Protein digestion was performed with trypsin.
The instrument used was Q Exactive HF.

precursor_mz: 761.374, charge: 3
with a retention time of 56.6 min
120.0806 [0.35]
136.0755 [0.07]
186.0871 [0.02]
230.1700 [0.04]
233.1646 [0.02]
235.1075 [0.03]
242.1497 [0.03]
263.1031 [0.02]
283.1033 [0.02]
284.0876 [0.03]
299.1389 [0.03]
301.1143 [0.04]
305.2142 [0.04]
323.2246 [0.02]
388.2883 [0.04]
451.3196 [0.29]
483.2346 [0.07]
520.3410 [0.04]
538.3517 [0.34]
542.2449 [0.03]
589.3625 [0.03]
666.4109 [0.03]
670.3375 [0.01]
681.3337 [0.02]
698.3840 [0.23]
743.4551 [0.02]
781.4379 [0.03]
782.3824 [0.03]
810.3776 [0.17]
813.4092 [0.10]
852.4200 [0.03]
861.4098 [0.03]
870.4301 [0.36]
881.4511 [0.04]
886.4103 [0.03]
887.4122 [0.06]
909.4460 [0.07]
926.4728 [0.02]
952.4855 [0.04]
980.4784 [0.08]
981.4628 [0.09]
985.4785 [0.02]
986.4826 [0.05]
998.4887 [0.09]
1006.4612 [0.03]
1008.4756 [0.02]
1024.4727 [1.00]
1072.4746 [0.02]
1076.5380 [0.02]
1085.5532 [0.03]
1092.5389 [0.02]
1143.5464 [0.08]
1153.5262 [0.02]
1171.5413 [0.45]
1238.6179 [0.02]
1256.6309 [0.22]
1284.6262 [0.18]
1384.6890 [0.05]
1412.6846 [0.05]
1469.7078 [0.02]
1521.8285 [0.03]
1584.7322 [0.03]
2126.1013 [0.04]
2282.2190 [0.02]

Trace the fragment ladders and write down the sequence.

Converting the precursor at m/z 761.374 (3+) to neutral mass gives 2281.100 Da.

The y-ion series, read from the C-terminus, with a start of 19.018 (water plus a proton):
y1 451.3196: +432.3018 = K(+304.21)
y2 538.3517: +87.0321 = S
y3 698.3840: +160.0323 = C(+57.02)
y4 813.4092: +115.0252 = D
y5 870.4301: +57.0209 = G
y6 998.4887: +128.0586 = Q
From the final y ion to the full peptide (MH+): 1283.62 = residues not identified by this step

b ladder (N-terminus first), start = proton (1.007):
b 483.2346: +482.2273 = residues not identified by this step
b 681.3337: +198.0991 = tentatively P + T, order unknown
b 810.3776: +129.0439 = E
b 909.4460: +99.0684 = V
b 1024.4727: +115.0267 = D
b 1171.5413: +147.0686 = F
b 1284.6262: +113.0849 = L/I
b 1412.6846: +128.0584 = Q
b 1469.7078: +57.0232 = G
b 1584.7322: +115.0244 = D
Spacing between the final b ion and MH+ minus water: 679.36 = residues not identified by this step

So far the sequence reads (482.2273 Da)(198.0991 Da)EVDFLQGDC(cam)SK(tmtpro), with masses in place of the unread parts. L stands for leucine or isoleucine, which have the same mass.

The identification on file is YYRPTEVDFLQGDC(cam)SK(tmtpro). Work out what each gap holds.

Gap 482.2273 -> YYR (482.228)
Gap 198.0991 -> PT (198.100)
Calculated mass 2281.101 Da; observed 2281.100 Da.

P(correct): 99%
Ion assignments:
120.0806	imm. F
136.0755	imm. Y
186.0871	QG internal
235.1075	DF-CO internal
242.1497	LQ internal
263.1031	DF internal
299.1389	a2
301.1143	QGD internal
305.2142	tag ion
451.3196	y1
483.2346	b3
520.3410	y2-H2O
538.3517	y2
542.2449	PTEVD internal
681.3337	b5
698.3840	y3
782.3824	a6
810.3776	b6
813.4092	y4
852.4200	y5-H2O
870.4301	y5
881.4511	a7
909.4460	b7
980.4784	y6-H2O
981.4628	y6-NH3
998.4887	y6
1006.4612	b8-H2O
1024.4727	b8
1143.5464	a9
1153.5262	b9-H2O
1171.5413	b9
1256.6309	a10
1284.6262	b10
1384.6890	a11
1412.6846	b11
1469.7078	b12
1584.7322	b13